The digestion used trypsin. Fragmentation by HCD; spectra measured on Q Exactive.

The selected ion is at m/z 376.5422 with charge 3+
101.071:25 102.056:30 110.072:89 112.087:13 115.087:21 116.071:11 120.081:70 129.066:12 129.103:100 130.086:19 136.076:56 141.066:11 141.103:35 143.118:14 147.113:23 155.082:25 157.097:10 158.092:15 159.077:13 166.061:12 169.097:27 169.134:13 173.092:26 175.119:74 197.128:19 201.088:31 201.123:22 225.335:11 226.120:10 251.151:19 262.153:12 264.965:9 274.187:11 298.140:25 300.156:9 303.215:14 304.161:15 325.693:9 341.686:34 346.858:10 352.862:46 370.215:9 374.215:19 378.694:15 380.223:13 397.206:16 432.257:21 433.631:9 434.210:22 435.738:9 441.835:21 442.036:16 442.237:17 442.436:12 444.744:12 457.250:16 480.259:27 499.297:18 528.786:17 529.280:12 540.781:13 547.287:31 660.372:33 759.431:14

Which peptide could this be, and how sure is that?
1. APAEVIDKER	secure, 99%

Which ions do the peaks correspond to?
102.056 → imm(E)
112.087 → imm(R-NH3)
141.103 → a2
158.092 → y1-NH3
169.097 → b2
175.119 → y1
298.140 → internal PAE
300.156 → internal AEV
304.161 → y2
352.862 → y9³⁺
380.223 → y6²⁺
397.206 → internal PAEV
432.257 → y3
435.738 → y7-H2O²⁺
444.744 → y7²⁺
480.259 → y8²⁺
528.786 → y9²⁺
529.280 → y4-H2O
547.287 → y4
660.372 → y5
759.431 → y6